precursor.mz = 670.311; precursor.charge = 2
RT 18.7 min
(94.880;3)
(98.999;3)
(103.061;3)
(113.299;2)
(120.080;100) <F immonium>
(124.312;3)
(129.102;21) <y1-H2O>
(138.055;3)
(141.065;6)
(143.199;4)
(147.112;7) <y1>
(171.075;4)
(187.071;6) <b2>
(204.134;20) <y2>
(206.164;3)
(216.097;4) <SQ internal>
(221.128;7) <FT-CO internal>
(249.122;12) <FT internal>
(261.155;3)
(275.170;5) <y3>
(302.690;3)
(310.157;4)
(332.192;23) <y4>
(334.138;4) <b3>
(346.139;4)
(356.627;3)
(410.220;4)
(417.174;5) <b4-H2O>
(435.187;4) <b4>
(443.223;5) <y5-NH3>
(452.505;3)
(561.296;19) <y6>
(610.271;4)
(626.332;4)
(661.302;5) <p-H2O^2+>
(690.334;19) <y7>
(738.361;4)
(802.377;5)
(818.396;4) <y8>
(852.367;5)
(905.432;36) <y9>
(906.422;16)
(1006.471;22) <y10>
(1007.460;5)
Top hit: AN[Deamidated]FTSQETQGAGK (98%)
Formula: C55H86N16O23
Cleavages seen: 10 of 12
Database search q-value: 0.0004
Measured neutral mass: 1338.607 Da
Residues whose order the peaks leave open: A1-N2, T8-Q9

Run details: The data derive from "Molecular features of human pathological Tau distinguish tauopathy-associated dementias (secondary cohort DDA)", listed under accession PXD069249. The material is from Homo sapiens. Sample details: material: brain tissue, Brodmann area 39; extract: sarkosyl-insoluble fraction; clinical group: progressive supranuclear palsy. Digestion of the proteins employed trypsin. Instrument: Q Exactive HF; fragmentation: HCD.